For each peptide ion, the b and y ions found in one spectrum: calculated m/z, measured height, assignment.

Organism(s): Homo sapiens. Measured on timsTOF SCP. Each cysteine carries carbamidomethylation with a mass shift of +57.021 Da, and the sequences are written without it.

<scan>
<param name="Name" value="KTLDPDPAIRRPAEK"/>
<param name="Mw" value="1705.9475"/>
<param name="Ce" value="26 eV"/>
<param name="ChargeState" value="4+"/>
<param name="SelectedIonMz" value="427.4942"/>
<masses>519.314 470.788 670.341 625.354 682.868 576.828 343.234 554.311 458.261 600.346 476.261 444.245 739.410</masses>
<heights>100 70 62 60 58 44 39 37 37 34 29 24 16</heights>
<ann>"y9(2+)" "y8(2+)" "b6" "y11(2+)" "y12(2+)" "y10(2+)" "b3" "b10(2+)" "b4" "y5" "b9(2+)" "y4" "y13(2+)"</ann>
</scan>

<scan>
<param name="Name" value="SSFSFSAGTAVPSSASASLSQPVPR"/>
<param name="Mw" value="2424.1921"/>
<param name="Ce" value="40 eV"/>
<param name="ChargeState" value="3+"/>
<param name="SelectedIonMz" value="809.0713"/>
<masses>643.272 468.293 1041.569 683.383 883.500</masses>
<heights>100 64 64 54 49</heights>
<ann>"b6" "y4" "y10" "y6" "y8"</ann>
</scan>

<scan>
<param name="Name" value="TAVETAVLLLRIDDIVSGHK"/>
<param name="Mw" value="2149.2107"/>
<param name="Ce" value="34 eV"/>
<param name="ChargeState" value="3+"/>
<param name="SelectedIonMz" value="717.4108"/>
<masses>940.036 739.938 683.396 789.472 573.288 570.312 824.991 401.203 989.570 626.854 284.172 428.225 672.356 755.405 527.294 875.515 640.378 983.516 1025.089 502.251 272.160 341.193</masses>
<heights>100 99 86 68 65 65 60 58 53 51 51 50 48 47 45 43 43 36 35 24 11 10</heights>
<ann>"y17(2+)" "y13(2+)" "y12(2+)" "y14(2+)" "b6" "y10(2+)" "y15(2+)" "b4" "y18(2+)" "y11(2+)" "y2" "y4" "b7" "y7" "y5" "y16(2+)" "y6" "y9" "y19(2+)" "b5" "b3" "y3"</ann>
</scan>

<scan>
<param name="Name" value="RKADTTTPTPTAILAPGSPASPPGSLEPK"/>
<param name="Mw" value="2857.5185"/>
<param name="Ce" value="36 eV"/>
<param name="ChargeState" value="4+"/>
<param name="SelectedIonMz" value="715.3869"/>
<masses>769.930 621.328 412.729 471.267 774.410 727.398 911.483 824.451 540.290</masses>
<heights>100 81 80 59 51 44 44 38 20</heights>
<ann>"b15(2+)" "b12(2+)" "y8(2+)" "b4" "b7" "y7" "y9" "y8" "y11(2+)"</ann>
</scan>

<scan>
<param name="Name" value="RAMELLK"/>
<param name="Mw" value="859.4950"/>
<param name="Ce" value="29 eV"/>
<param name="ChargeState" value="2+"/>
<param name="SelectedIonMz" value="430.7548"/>
<masses>488.229 601.313 359.186 260.197 714.397 373.281 502.324 633.364</masses>
<heights>100 89 20 19 14 9 8 6</heights>
<ann>"b4" "b5" "b3" "y2" "b6" "y3" "y4" "y5"</ann>
</scan>